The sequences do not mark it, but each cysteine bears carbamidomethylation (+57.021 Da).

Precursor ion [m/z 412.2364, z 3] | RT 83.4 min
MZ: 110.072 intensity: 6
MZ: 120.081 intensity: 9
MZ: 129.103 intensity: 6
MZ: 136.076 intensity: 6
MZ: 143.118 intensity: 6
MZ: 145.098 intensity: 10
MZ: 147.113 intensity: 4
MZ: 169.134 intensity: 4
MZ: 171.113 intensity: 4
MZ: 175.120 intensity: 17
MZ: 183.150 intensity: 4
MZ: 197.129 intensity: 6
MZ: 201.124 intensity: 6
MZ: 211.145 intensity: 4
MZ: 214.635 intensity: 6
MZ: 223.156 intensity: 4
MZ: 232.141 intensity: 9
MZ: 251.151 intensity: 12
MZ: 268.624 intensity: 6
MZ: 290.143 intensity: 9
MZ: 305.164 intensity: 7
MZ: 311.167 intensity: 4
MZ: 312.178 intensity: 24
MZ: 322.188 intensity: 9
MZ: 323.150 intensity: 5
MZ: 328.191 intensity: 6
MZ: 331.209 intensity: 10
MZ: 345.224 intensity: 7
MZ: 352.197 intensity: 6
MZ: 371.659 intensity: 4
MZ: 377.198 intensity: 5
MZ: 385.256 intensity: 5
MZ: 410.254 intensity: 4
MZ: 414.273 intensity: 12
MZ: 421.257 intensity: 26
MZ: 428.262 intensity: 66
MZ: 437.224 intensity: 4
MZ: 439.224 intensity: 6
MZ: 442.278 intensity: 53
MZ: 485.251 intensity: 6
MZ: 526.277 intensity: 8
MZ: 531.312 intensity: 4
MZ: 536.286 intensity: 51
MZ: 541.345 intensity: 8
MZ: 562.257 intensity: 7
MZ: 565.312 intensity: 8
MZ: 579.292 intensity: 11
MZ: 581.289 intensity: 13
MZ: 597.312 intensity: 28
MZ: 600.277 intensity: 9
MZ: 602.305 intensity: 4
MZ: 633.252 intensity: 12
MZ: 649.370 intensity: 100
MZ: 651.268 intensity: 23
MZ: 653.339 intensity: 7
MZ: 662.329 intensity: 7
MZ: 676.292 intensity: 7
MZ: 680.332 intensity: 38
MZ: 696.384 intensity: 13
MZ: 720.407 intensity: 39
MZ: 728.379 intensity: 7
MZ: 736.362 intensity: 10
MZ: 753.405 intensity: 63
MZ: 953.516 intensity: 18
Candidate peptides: {"HLTVNDLPLGR": 0.99}
Mods: none
Elemental formula: C54H91N17O16
Theoretical neutral mass: 1233.6830 Da
Bond coverage: 8 of 10
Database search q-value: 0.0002
From protein: Peroxiredoxin 3 (BN1205_025170, A0A0F7V1V9)
Species: Toxoplasma gondii
Precursor neutral mass: 1233.687 Da
Peaks accounted for: 110.07 H immonium, 175.12 y1+, 223.16 a2+, 232.14 y2+, 251.15 b2+, 345.22 y3+, 352.20 b3+, 437.22 b8-NH3++, 442.28 y4+, 565.31 b5+, 662.33 b6-H2O+, 680.33 b6+
Likely co-fragmented peptide: VALSIGVAVDHR (3+), giving 171.11 b2+, 312.18 y2+, 526.28 y4+, 597.31 y5+, 696.38 y6+, 753.41 y7+, 953.52 y9+

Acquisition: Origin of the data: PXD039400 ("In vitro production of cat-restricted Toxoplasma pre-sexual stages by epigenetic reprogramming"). The study covers Homo sapiens and Toxoplasma gondii RH. Sample details: strain: RH AP2XII-1 mAID / AP2XI-2 mAID; material: infected human foreskin fibroblast cells; genotype: AP2XII-1 and AP2XI-2 conditional double knockdown (auxin-inducible degron); treatment: indole-3-acetic acid (AP2 depletion); time: 48 h; medium: DMEM with 10% fetal bovine serum. Digest: trypsin. MS/MS acquired on Q Exactive HF.